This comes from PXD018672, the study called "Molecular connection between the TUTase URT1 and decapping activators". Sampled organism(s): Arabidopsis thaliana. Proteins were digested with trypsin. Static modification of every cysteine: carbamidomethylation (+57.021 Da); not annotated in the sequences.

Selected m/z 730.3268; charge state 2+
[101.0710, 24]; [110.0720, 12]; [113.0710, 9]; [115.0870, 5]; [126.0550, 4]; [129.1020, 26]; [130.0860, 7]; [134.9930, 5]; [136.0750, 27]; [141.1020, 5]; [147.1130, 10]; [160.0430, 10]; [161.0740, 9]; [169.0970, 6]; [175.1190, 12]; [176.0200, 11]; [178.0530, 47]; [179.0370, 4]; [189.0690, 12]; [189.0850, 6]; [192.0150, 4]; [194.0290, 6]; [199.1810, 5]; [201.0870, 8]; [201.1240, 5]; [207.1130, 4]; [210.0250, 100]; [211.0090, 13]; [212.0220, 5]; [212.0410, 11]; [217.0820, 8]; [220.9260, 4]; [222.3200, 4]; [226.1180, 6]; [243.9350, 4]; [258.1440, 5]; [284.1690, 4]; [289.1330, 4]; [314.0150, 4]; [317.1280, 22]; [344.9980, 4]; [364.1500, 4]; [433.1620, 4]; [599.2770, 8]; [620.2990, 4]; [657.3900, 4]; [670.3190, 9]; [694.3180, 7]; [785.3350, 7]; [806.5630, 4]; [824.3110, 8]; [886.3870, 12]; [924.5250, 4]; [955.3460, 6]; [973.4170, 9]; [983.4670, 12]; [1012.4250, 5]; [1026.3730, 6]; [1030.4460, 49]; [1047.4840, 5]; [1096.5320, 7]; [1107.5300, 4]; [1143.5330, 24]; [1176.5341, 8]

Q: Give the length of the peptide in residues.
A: 14 amino acid residues.

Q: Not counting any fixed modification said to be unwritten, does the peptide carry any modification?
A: No, none.

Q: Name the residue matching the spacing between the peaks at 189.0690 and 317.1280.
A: They sit 128.0590 apart, and that matches glutamine (Q) (residue mass 128.0586).

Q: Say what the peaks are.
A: 1030.4460 is y(10), 136.0750 is imm. Y, 101.0710 is imm. Q, 1143.5330 is y(11), 317.1280 is b(3), 175.1190 is y(1), 189.0690 is b(2), 886.3870 is y(8), 161.0740 is a(2), 670.3190 is y(6), 973.4170 is y(9), 599.2770 is y(5), 785.3350 is y(7), 258.1440 is internal LGS, 1012.4250 is y(10)-H2O, 289.1330 is a(3)

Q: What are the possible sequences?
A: GMQLGSTDASSYSR (very high, 99%)

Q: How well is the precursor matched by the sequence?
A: Using the theoretical m/z of 730.3277, one obtains an error of -1.3 ppm.

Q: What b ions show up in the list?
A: b2 and b3.

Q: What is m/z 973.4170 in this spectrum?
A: Peak m/z 973.4170 -> y(9): the last 9 residues (STDASSYSR), charge 1+.

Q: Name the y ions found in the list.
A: y1, y5, y6, y7, y8, y9, y10 and y11.